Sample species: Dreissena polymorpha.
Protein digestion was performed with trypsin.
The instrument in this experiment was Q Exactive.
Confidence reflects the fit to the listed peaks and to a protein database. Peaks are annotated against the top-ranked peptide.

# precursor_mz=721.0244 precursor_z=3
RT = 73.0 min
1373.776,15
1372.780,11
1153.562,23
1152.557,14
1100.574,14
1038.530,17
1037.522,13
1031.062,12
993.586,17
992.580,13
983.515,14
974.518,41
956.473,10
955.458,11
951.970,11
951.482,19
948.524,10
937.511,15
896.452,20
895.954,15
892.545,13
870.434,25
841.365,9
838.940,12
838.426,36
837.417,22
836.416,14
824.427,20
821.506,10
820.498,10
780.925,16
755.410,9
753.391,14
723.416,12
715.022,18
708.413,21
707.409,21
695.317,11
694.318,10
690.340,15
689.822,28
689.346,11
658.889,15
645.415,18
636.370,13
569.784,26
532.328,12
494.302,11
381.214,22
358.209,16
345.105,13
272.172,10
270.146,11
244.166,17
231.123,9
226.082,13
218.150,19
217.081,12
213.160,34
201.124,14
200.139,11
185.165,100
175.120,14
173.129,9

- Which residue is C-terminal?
  Residue: arginine (R).

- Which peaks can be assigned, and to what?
  y1 = 175.120, y2 = 272.172, y4 = 532.328, y5 = 645.415, y8 = 948.524, y11++ = 658.889, y12++ = 723.416, y13++ = 780.925, y14++ = 838.426, y15++ = 895.954, y16-NH3++ = 951.482, b2-NH3 = 226.082, prec-H2O+++ = 715.022, y15++ iso1 = 896.452

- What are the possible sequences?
  QNQDDDEVRLSTDLFLPR
Probability: 99%